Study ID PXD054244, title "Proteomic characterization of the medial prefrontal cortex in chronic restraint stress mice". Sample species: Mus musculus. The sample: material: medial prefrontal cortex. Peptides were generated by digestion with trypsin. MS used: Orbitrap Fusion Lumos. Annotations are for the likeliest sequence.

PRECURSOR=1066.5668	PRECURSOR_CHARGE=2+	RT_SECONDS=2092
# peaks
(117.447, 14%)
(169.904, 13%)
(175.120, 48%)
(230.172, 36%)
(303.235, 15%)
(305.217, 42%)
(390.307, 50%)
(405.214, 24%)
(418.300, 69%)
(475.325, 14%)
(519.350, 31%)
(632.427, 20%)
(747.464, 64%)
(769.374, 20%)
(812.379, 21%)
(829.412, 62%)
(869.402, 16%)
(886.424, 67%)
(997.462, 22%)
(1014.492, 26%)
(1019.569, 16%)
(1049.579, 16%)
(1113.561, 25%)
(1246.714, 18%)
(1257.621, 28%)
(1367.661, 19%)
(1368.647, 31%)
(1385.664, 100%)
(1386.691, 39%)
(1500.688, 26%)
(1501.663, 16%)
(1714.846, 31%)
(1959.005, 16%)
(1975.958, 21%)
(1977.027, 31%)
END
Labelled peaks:
175.120: y1 +R
405.214: y3 +TE
829.412: y7
886.424: y8 +G
1014.492: y9 +Q
1113.561: y10 +V
1257.621: y12 +GS
1385.664: y13 +Q
1500.688: y14 +D
1714.846: y16 +TL
418.300: b1 +[TMTpro]-L
519.350: b2 +T
632.427: b3 +L
747.464: b4 +D
1019.569: b7 +QGS
1246.714: b9 +VQ
812.379: y7-NH3
869.402: y8-NH3
997.462: y9-NH3
1367.661: y13-H2O
1368.647: y13-NH3
390.307: a1
305.217: cleaved tag
ID: [TMTpro]-LTLDQGSVQGPPTETER [secure, 99%]
Chemical formula: C84[13C]7H151N23[15N]2O33
Calculated mass: 2131.1082 Da
Mass error: +5.1 ppm
Explained intensity: 77%
Cleavages seen: 11 of 16
Protein match: Gamma-tubulin complex component 2 (Tubgcp2, Q921G8)
Location: 778-794
Observed mass: 2131.119 Da